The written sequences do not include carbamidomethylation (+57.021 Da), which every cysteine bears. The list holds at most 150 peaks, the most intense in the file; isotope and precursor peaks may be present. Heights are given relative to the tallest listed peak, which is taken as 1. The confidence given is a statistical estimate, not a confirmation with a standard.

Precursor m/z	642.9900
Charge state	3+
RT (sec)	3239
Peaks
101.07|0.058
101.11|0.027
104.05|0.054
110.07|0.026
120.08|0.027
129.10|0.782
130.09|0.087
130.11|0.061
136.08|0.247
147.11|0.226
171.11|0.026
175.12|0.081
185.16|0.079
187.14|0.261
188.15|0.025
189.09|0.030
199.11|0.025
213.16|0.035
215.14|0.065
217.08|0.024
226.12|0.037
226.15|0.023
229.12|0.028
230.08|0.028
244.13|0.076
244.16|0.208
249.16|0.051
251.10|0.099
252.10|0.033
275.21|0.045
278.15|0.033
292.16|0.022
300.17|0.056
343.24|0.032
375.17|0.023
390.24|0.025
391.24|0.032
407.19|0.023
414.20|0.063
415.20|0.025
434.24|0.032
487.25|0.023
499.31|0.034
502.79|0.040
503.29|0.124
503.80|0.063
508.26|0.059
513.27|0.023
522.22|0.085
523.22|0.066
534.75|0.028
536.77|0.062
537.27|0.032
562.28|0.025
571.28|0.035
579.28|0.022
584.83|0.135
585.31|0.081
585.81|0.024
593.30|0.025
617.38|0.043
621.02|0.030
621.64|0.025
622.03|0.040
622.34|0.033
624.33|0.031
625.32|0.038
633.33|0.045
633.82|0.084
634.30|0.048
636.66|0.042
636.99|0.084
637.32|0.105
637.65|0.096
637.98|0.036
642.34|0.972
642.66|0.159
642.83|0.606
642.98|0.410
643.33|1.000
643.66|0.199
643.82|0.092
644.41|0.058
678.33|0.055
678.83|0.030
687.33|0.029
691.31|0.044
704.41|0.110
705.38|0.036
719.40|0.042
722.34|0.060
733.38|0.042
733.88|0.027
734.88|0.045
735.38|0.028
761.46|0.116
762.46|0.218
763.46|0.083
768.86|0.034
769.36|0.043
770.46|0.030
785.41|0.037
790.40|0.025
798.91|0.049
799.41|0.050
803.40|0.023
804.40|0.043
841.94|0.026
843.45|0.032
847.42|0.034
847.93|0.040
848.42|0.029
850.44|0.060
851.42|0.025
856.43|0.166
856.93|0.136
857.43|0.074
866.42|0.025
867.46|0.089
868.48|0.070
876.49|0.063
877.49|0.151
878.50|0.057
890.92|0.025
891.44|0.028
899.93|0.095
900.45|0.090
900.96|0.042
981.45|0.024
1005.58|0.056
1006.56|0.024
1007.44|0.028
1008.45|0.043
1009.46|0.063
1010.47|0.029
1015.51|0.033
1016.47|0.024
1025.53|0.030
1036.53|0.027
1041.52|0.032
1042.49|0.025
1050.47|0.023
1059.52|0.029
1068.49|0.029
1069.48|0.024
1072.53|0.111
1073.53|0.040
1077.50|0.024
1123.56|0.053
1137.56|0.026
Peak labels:
* 147.11 = y1
* 278.15 = y2
* 391.24 = y3
* 722.34 = y6
* 850.44 = y7
* 1036.53 = y9
* 1123.56 = y10
* 562.28 = y10++
* 733.38 = y14++
* 798.91 = y15++
* 856.43 = y16++
* 571.28 = y16+++
* 899.93 = y17++
* 691.31 = b7
* 804.40 = b8
* 891.44 = b9
* 768.86 = b15++
* 890.92 = b17++
* 129.10 = y1-H2O
* 130.09 = y1-NH3
* 790.40 = y15-NH3++
* 847.42 = y16-H2O++
* 199.11 = b2-NH3
* 1059.52 = b11-H2O
* 101.11 = a1
* 636.99 = prec-H2O+++
* 104.05 = imm(M)
* 130.11 = y1-H2O isotope
* 637.32 = prec-H2O+++ isotope
* 637.65 = prec-H2O+++ 2nd isotope
* 769.36 = b15++ isotope
* 799.41 = y15++ isotope
* 847.93 = y16-H2O++ isotope
* 856.93 = y16++ isotope
* 857.43 = y16++ 2nd isotope
Peptide call: KSDMTGAISSVKSEDLMK
Reliability: 99%
Precursor error: +2.3 ppm
Backbone bonds with an ion: 12 of 17
Order not fixed by the main ion series: T5-A7, S10-V11, S13-D15

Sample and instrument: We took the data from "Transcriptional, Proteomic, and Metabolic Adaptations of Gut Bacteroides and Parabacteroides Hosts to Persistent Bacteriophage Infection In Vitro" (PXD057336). Digestion enzyme: trypsin. The measurements used Orbitrap Exploris 480 as the mass spectrometer and HCD for fragmentation.